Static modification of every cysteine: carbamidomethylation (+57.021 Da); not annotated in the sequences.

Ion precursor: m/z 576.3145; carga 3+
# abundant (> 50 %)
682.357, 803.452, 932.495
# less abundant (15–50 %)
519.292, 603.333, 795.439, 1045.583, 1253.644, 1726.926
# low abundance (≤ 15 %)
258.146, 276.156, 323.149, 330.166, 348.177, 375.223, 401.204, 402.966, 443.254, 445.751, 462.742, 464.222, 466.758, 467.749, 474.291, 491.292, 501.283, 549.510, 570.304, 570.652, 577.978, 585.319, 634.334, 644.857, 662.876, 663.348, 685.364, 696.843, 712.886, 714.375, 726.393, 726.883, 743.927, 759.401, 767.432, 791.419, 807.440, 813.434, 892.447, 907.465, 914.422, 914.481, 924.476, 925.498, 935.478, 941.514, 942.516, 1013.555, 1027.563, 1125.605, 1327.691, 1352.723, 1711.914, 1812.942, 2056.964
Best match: KFSGVYLEK(lac)EVVEK, 0.90
Theoretical neutral mass: 1725.9189 Da | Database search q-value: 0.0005 | Species: Mus musculus | Precursor neutral mass: 1725.922 Da
Peak annotations: 682.357 b6; 932.495 y7; 803.452 y6; 795.439 b7; 1726.926 parent; 603.333 y5; 519.292 b5; 1045.583 y8; 1253.644 b10; 726.393 b12^2; 466.758 y7^2; 375.223 y3; 1352.723 b11; 924.476 b8; 1027.563 y8-H2O; 330.166 int. EK(lac); 462.742 b8^2; 276.156 y2; 474.291 y4; 585.319 y5-H2O; 914.481 y7-H2O; 570.304 parent-H2O^3; 791.419 y13-NH3^2; 501.283 b5-H2O; 258.146 y2-H2O; 907.465 b8-NH3

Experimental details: Taxon: Mus musculus. Sample details: material: kidney. Protein cleavage by trypsin. The spectra were recorded on timsTOF Pro. These are deconvoluted peaks, so an ion of higher charge, the precursor included, can appear at its 1+ m/z.